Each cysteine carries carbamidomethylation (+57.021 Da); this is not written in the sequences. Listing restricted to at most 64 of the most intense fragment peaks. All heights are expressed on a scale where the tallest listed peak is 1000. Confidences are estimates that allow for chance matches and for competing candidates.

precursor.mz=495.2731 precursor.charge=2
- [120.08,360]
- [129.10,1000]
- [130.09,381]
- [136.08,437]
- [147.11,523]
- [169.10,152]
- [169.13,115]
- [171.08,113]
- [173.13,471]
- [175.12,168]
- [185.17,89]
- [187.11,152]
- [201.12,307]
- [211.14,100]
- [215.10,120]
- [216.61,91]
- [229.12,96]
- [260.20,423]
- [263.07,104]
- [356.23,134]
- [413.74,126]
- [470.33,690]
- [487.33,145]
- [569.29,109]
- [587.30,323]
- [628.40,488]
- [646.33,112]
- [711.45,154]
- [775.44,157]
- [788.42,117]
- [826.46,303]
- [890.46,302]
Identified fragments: 147.11 [y1] | 260.20 [y2] | 470.33 [y4] | 628.40 [y6] | 775.44 [y7] | 890.46 [y8] | 215.10 [b2] | 129.10 [y1-H2O] | 130.09 [y1-NH3] | 711.45 [y7-CH4SO] | 187.11 [a2]
Peptide: VDM(+15.99)GTPILK - 99%
Modifications: oxidation on M3 | Calculated mass: 988.5263 Da | Matched intensity: 53% | Backbone bonds with an ion: 6 of 8 | Stretches of unproven order: G4-T5, P6-I7

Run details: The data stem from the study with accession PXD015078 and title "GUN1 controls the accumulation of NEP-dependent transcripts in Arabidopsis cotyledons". This sample is of Arabidopsis thaliana origin. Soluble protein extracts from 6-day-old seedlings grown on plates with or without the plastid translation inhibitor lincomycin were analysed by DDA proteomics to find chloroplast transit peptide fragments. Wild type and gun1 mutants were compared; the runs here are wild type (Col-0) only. Conditions of this sample: strain: Col-0; genotype: wild type; material: seedlings (cotyledons); treatment: lincomycin; time: 6 days after sowing; extract: soluble protein fraction. Enzyme used for proteolysis: trypsin. Data acquired on Q Exactive.